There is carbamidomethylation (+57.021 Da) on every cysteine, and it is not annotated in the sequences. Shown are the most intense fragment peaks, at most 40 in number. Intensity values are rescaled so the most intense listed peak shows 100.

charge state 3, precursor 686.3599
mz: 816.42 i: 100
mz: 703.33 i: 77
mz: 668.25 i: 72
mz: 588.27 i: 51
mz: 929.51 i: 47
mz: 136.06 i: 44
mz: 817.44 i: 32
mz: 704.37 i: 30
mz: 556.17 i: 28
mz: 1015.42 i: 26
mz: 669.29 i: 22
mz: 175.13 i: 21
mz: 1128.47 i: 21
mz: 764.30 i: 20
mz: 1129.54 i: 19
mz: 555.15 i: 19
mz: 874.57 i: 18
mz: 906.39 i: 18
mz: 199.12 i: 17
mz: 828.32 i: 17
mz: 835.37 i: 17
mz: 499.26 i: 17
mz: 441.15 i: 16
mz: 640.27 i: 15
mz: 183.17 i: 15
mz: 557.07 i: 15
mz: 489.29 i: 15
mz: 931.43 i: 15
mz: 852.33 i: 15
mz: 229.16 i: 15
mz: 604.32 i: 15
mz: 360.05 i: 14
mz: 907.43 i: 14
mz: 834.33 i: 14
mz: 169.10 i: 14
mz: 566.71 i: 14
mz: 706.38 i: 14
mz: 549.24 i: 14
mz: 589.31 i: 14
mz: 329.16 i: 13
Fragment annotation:
136.06 imm Y
175.13 y1
199.12 b2-H2O
441.15 b4
489.29 y4
499.26 b9-H2O++
555.15 b5
588.27 y5
589.31 y5 13C
640.27 a6
668.25 b6
669.29 b6 13C
703.33 y6
704.37 y6 13C
816.42 y7
817.44 y7 13C
834.33 b8-H2O
835.37 b8-NH3
852.33 b8
929.51 y8
1015.42 b9
1128.47 b10
1129.54 b10 13C
Proposed sequence: SEHSNIPSYLILDVNISR - secure
Modified residues: none
Monoisotopic mass: 2056.0589 Da
Error: -0.5 ppm
Bond coverage: 11 of 17
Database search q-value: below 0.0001
Protein: Cobalamin synthesis protein, P47K (Tery_4617, Q10VY4)
Stretches of unproven order: S1-S4, P7-S8, N15-S17

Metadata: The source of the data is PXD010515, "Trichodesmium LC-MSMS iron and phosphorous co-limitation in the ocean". The sample was taken from Trichodesmium erythraeum IMS101. Conditions of this sample: strain: IMS101. The proteins underwent trypsin digestion. Measurements were performed with Orbitrap Fusion as the instrument. MS2 resolution: low (0.5 m/z tolerance).